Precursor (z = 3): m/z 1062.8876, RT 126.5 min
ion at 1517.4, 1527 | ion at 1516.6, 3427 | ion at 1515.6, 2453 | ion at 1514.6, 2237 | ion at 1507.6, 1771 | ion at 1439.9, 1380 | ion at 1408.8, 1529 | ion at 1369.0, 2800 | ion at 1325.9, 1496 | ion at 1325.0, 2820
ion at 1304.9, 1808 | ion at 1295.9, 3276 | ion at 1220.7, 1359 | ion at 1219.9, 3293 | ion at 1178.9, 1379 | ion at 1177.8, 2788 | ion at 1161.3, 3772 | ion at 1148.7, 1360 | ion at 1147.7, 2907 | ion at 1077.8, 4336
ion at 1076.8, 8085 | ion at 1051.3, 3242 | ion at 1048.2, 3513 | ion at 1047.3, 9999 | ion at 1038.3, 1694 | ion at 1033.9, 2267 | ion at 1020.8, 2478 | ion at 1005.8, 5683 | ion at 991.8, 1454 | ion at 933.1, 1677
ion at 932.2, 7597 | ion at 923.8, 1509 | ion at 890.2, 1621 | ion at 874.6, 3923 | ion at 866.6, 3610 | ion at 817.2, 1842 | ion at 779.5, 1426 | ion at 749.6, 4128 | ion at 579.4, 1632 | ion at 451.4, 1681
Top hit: [TMTpro]-TLTEPSVDFNHSDDFTPISTVQK[TMTpro]
Posterior probability: 99%
Formula: C129[13C]14H222N30[15N]4O47
Theoretical neutral mass: 3185.6378 Da
Share of listed intensity explained: 76%
Source protein: Rapamycin-insensitive companion of mTOR (RICTOR, Q6R327)
Position in protein: 1133-1155
Species: Homo sapiens
Residues whose order the peaks leave open: T1-E4, P5-D8, F9-N10, H11-S12, P17-I18, T20-V21
Fragment annotation:
ion at 1517.4, 1527 none | ion at 1516.6, 3427 none | ion at 1515.6, 2453 none | ion at 1514.6, 2237 none | ion at 1507.6, 1771 none | ion at 1439.9, 1380 y10 | ion at 1408.8, 1529 b10 | ion at 1369.0, 2800 b22²⁺ | ion at 1325.9, 1496 y9 isotope | ion at 1325.0, 2820 y9
ion at 1304.9, 1808 b21²⁺ | ion at 1295.9, 3276 b21-H2O²⁺ | ion at 1220.7, 1359 none | ion at 1219.9, 3293 y19²⁺ | ion at 1178.9, 1379 y8 isotope | ion at 1177.8, 2788 y8 | ion at 1161.3, 3772 b18²⁺ | ion at 1148.7, 1360 b8 isotope | ion at 1147.7, 2907 b8 | ion at 1077.8, 4336 y7 isotope
ion at 1076.8, 8085 y7 | ion at 1051.3, 3242 none | ion at 1048.2, 3513 none | ion at 1047.3, 9999 b16-H2O²⁺ | ion at 1038.3, 1694 none | ion at 1033.9, 2267 none | ion at 1020.8, 2478 y15²⁺ | ion at 1005.8, 5683 b15²⁺ | ion at 991.8, 1454 none | ion at 933.1, 1677 none
ion at 932.2, 7597 b14²⁺ | ion at 923.8, 1509 none | ion at 890.2, 1621 y13²⁺ | ion at 874.6, 3923 b13²⁺ | ion at 866.6, 3610 y5 | ion at 817.2, 1842 b12²⁺ | ion at 779.5, 1426 y4 | ion at 749.6, 4128 b4 | ion at 579.4, 1632 y2 | ion at 451.4, 1681 y1

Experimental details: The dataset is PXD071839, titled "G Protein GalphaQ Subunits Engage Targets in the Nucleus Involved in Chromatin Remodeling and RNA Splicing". The specimen is from Homo sapiens. The sample: strain: HEK293A; material: cells; extract: streptavidin pulldown of biotinylated proteins; multiplexed conditions: Galphaq(Q209L)-TurboID, Galphaq(wild type)-TurboID, TurboID-CaaX control. Enzyme: trypsin. Fragment spectra were generated by CID and measured on Orbitrap Fusion. Fragment m/z values are accurate only to about 0.5.